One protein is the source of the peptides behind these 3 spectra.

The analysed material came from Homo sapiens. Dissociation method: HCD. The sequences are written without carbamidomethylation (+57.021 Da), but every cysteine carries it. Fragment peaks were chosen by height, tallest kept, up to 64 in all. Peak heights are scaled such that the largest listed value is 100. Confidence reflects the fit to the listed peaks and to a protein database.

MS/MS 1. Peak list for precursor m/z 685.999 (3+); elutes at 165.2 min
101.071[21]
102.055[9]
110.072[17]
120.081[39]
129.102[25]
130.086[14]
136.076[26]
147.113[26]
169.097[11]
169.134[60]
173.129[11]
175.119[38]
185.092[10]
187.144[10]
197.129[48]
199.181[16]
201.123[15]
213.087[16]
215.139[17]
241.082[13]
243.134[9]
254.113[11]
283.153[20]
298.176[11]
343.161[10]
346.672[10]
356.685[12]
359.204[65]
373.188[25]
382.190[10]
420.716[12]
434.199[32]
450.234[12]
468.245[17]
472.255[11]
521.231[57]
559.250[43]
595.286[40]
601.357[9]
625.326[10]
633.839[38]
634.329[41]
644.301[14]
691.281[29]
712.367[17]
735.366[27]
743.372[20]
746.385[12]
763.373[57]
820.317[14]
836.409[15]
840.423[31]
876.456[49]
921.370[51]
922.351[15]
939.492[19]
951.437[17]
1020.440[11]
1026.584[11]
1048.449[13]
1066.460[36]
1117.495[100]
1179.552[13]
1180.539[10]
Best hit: PVPSSPFQVPVTEGCDPSR
Probability correct: 99%
Next best: none
Ion assignments:
  101.07 Imm-Q
  102.06 Imm-E
  120.08 Imm-F
  169.13 a2
  175.12 y1
  197.13 b2
  298.18 int PVT
  359.20 y3
  373.19 int PFQ
  450.23 b5-H2O
  468.25 b5
  472.26 int PFQV
  559.25 y10^2+
  644.30 int PSSPFQ
  691.28 y6
  712.37 b7
  820.32 y7
  840.42 b8
  921.37 y8
  939.49 b9
  1020.44 y9
  1117.50 y10

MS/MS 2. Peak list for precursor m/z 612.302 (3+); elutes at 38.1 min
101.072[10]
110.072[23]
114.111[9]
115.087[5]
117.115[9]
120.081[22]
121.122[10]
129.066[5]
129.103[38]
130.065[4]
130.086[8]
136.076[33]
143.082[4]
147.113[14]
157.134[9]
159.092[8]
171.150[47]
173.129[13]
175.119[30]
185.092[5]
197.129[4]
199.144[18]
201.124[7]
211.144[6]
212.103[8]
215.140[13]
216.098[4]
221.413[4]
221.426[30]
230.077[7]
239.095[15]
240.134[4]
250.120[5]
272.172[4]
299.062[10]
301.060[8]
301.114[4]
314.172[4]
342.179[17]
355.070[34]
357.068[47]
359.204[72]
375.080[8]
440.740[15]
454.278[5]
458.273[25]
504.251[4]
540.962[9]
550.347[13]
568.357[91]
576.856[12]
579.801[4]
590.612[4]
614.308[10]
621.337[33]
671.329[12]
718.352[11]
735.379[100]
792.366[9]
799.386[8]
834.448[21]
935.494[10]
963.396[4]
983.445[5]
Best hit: VVDNADGTQTVNYVPSR
Probability correct: 99%
Next best: none
Ion assignments:
  101.07 Imm-Q
  136.08 Imm-Y
  171.15 a2
  173.13 int TV-CO
  175.12 y1
  185.09 int PS
  197.13 int VP
  199.14 b2
  201.12 int TV
  230.08 int DN
  301.11 int DNA
  314.17 b3
  342.18 y3-NH3
  359.20 y3
  458.27 y4
  621.34 y5
  718.35 y6-NH3
  735.38 y6
  834.45 y7
  935.49 y8
  983.45 b10-H2O

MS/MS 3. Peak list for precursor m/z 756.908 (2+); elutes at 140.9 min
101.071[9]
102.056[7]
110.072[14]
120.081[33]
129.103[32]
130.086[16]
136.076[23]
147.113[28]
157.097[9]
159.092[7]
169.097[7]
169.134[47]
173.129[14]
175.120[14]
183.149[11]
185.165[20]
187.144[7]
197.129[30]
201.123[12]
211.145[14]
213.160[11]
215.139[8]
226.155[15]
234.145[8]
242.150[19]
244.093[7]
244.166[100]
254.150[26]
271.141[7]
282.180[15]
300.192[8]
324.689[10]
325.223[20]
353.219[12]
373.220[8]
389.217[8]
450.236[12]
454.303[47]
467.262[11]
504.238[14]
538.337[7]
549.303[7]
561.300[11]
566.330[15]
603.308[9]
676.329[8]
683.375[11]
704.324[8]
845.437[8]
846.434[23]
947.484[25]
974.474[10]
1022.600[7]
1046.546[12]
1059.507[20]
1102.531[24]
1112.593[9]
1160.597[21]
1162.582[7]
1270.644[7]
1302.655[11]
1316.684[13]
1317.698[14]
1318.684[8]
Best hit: PVGVNVTYGGDPIPK
Probability correct: 99%
Next best: none
Ion assignments:
  129.10 y1-H2O
  130.09 y1-NH3
  136.08 Imm-Y
  147.11 y1
  157.10 int VG
  169.13 a2
  173.13 int VT-CO
  183.15 int PI-CO
  197.13 b2
  201.12 int VT
  211.15 int PI
  226.16 a3
  244.17 y2
  254.15 b3
  271.14 int GVN
  325.22 a4
  353.22 b4
  450.24 b5-NH3
  454.30 y4
  467.26 b5
  538.34 a6
  549.30 b6-NH3
  566.33 b6
  683.38 y7
  846.43 y8
  947.48 y9
  1046.55 y10
  1059.51 b11
  1160.60 y11
  1316.68 y13
  1317.70 y13 isotope

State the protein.
Filamin-A (FLNA, P21333).